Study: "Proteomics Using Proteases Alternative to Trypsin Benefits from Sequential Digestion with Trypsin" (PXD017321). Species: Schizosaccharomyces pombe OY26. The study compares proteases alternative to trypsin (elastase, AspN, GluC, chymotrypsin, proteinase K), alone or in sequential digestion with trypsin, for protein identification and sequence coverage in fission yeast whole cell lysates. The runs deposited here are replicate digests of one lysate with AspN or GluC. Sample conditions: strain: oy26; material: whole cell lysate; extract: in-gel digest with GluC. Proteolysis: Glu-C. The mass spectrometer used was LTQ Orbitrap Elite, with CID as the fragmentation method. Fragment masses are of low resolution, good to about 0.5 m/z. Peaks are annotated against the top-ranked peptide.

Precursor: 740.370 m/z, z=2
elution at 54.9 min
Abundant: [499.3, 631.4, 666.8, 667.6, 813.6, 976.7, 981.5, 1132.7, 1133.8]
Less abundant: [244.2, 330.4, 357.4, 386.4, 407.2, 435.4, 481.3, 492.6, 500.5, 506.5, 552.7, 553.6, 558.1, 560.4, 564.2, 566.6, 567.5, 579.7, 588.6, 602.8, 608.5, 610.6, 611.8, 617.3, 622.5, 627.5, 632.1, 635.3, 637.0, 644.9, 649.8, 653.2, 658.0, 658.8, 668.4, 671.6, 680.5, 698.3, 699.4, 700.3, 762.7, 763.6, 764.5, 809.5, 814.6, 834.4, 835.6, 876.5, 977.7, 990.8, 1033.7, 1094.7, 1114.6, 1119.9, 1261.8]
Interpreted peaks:
mz,ion
667.6,y6
981.5,y9
1094.7,y10
386.4,b4
499.3,b5
627.5,b6
698.3,b7
813.6,b8
976.7,b9
1033.7,b10
1132.7,b11
1261.8,b12
631.4,b12^2
481.3,b5-H2O
680.5,b7-H2O
1114.6,b11-H2O
668.4,y6 iso1
814.6,b8 iso1
977.7,b9 iso1
1133.8,b11 iso1
Likeliest peptide: AADKLKADYGVEAE
How sure: 0.99
PTMs: none
Molecular formula: C64H102N16O24
Theoretical neutral mass: 1478.7253 Da
Explained intensity: 48%
Cleavages seen: 9 of 13
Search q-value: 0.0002
Organism: Schizosaccharomyces pombe